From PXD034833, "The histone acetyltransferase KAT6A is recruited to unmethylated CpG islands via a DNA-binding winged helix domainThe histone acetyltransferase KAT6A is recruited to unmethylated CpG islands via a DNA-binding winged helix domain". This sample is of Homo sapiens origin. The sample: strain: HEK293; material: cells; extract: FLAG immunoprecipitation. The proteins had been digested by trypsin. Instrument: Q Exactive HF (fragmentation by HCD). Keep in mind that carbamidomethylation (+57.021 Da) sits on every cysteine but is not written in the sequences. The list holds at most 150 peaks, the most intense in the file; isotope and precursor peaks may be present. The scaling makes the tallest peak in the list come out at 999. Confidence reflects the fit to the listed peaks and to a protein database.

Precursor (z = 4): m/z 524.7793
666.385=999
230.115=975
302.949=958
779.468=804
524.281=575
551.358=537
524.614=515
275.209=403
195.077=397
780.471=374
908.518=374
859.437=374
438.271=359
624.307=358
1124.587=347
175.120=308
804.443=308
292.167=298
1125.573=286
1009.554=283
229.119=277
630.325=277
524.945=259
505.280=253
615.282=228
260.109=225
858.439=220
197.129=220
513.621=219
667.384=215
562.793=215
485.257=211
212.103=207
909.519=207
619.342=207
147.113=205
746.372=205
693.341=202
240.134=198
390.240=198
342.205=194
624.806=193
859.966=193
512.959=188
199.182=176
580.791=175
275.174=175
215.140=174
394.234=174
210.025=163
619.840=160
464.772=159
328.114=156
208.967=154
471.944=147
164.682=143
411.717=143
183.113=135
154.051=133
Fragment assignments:
147.113 y1
275.209 y2
438.271 y3
551.358 y4
666.385 y5
779.468 y6
390.240 y6(2+)
908.518 y7
1009.554 y8
505.280 y8(2+)
1124.587 y9
562.793 y9(2+)
619.342 y10(2+)
804.443 y13(2+)
230.115 b2
859.437 b7
859.966 y14-NH3(2+)
212.103 b2-H2O
229.119 int(LD)
260.109 int(QM)
292.167 int(YK)
342.205 int(LLD)
619.840 y10(2+)+i
667.384 y5+i
780.471 y6+i
909.519 y7+i
Assignment: TQMQKELLDTELDLYKK
Est. probability: 99%
PTMs: none
Formula: C92H154N22O31S
Calculated monoisotopic mass: 2095.0871 Da
Share of listed intensity explained: 53%
Backbone bonds with an ion: 12 of 16
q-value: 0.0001
Source protein: RNA-binding protein 26 (RBM26, Q5T8P6)
Neutral mass: 2095.088 Da
Order not fixed by the main ion series: T1-Q2, M3-Q4, K5-L7